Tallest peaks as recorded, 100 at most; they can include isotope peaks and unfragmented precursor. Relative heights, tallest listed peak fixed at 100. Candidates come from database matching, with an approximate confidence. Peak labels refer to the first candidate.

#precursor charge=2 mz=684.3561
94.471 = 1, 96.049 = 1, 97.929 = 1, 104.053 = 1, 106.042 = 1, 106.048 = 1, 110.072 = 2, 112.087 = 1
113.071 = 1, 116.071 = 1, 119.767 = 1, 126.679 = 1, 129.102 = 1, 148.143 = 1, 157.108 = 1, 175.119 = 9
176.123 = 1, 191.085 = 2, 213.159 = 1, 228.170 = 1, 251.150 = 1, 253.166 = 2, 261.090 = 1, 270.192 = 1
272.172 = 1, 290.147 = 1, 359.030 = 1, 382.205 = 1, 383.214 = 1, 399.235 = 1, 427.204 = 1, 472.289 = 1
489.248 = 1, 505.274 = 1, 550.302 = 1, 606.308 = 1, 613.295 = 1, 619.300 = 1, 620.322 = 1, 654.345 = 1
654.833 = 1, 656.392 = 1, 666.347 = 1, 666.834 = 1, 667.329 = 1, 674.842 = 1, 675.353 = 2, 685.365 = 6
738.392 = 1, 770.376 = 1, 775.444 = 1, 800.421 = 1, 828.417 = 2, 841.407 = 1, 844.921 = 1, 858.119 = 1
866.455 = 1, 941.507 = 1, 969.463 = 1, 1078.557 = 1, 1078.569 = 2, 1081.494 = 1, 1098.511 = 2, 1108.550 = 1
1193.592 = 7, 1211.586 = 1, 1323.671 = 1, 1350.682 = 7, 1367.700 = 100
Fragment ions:
y1 175.119
y2 290.147
y3 427.204
y6 770.376
y7 841.407
y8 969.463
y9 1098.511
b2 270.192
b3 399.235
b7 828.417
b8 941.507
b9 1078.569
b10 1193.592
y1-H2O 157.108
y9-NH3 1081.494
y10-NH3^2+ 619.300
b2-NH3 253.166
b3-NH3 382.205
a7 800.421
precursor-H2O^2+ 675.353
precursor 1367.700
imm. H 110.072
imm. R-NH3 112.087
y1 M+1 176.123
Leading candidate: LREQATELHDR
Confidence: 99%
Mods: none
Formula: C56H94N20O20
Precursor error: +1.7 ppm
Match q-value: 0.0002
From protein: 3-oxoacyl-[acyl-carrier-protein] reductase FabG (fabG8, A0ABY3Z4Q9)
Protein positions: 38-48
Taxon: Streptomyces rimosus
Precursor neutral mass: 1366.698 Da
Order not shown by the fragments: L1-R2, T6-E7

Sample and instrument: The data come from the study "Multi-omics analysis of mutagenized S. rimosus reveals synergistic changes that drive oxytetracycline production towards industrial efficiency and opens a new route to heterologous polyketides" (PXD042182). Source organism: Streptomyces rimosus subsp. rimosus. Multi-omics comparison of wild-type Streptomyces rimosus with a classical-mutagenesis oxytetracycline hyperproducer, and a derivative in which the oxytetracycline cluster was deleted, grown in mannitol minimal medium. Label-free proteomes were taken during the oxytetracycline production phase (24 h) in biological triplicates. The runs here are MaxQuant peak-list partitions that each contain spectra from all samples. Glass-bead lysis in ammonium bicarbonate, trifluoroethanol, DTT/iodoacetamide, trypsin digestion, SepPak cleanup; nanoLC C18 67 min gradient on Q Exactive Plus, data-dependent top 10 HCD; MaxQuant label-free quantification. The sample: material: cells. The enzyme used for digestion was trypsin. The software merged each recognised isotope cluster into one peak at charge 1.